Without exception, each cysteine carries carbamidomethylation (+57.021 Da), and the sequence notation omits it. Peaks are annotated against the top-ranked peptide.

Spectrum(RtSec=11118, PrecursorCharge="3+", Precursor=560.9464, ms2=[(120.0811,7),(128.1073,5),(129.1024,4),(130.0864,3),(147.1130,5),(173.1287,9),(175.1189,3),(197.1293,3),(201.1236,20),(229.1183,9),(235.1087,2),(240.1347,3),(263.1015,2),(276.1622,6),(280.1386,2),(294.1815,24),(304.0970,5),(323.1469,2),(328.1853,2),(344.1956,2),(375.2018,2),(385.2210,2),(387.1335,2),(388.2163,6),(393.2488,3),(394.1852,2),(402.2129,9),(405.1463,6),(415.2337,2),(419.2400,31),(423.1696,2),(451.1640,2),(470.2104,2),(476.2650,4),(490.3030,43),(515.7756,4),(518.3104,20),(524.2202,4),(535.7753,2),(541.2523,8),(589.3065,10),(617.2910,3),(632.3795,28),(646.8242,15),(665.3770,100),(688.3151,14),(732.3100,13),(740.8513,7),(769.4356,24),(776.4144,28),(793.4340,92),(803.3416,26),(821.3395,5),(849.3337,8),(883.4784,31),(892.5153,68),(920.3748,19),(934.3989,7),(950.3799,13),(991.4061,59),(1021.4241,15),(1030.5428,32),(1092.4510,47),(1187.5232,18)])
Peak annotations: 147.1130 [y1+]; 294.1815 [y2+]; 393.2488 [y3+]; 197.1293 [y3++]; 490.3030 [y4+]; 632.3795 [y6+]; 769.4356 [y7+]; 385.2210 [y7++]; 883.4784 [y8+]; 1030.5428 [y9+]; 515.7756 [y9++]; 589.3065 [y10++]; 646.8242 [y11++]; 740.8513 [y13++]; 201.1236 [b2+]; 129.1024 [y1-H2O+]; 130.0864 [y1-NH3+]; 240.1347 [b3-H2O+]; 173.1287 [a2+]; 280.1386 [int. HAA]; 304.0970 [int. GMD]; 323.1469 [int. NHA]; 344.1956 [int. PVF]; 394.1852 [int. NHAA]; 405.1463 [int. TGMD]; 415.2337 [int. APVF]; 451.1640 [int. GMDF]; 120.0811 [imm. F]
Likeliest peptide: VTGMDFFNHAAPVFK
Estimated confidence: near certain
Theoretical neutral mass: 1679.8130 Da
Precursor mass error: +2.6 ppm
Explained intensity: 31%
Cleavages seen: 11 of 14
Protein match: Dense granule protein GRA12 (BN1205_082410, B9QDT9)
Protein positions: 333-347
Species: Toxoplasma gondii
Measured neutral mass: 1679.817 Da
Stretches of unproven order: V1-T2, G3-M4

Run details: The study's record names Homo sapiens and Toxoplasma gondii RH. Experimental condition: strain: RH AP2XII-1 mAID / AP2XI-2 mAID; material: infected human foreskin fibroblast cells; genotype: AP2XII-1 and AP2XI-2 conditional double knockdown (auxin-inducible degron); treatment: indole-3-acetic acid (AP2 depletion); time: 48 h; medium: DMEM with 10% fetal bovine serum. Digestion protease: trypsin. Data were collected on Q Exactive HF.